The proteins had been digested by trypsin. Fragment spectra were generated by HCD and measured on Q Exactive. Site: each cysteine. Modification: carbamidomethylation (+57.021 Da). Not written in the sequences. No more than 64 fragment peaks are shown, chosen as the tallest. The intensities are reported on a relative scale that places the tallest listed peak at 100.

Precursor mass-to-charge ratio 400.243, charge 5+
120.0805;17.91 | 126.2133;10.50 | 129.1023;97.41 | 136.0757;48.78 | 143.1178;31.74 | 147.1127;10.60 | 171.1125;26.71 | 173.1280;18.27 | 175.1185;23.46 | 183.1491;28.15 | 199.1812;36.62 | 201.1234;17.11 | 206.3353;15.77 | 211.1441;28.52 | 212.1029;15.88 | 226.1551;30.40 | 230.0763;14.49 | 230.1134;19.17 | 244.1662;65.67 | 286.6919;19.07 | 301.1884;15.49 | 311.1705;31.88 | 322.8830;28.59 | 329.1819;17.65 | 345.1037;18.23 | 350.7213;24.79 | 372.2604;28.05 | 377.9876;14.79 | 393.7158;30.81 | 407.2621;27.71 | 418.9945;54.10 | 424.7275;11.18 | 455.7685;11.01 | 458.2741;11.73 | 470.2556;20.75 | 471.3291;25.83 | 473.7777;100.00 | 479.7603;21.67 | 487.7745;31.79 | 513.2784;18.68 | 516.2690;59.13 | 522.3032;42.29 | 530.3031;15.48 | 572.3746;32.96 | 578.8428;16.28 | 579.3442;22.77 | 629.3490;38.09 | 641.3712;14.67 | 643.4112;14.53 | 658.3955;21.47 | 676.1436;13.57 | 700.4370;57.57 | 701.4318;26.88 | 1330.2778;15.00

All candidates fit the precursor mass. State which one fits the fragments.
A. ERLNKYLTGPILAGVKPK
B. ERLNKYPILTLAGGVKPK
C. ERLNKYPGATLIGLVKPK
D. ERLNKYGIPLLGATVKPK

D, that is, ERLNKYGIPLLGATVKPK. Matched b and y ions: 6 for A, 6 for B, 7 for C and 13 for D.

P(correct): 0.99
Ion assignments:
147.1127: y1+
244.1662: y2+
372.2604: y3+
471.3291: y4+
572.3746: y5+
286.6919: y5++
643.4112: y6+
700.4370: y7+
350.7213: y7++
407.2621: y8++
513.2784: b4+
641.3712: b5+
487.7745: b8++
129.1023: y1-H2O+
226.1551: y2-H2O+
393.7158: b6-H2O++
212.1029: internal GAT-H2O
230.1134: internal GAT
329.1819: internal GATV
136.0757: Imm-Y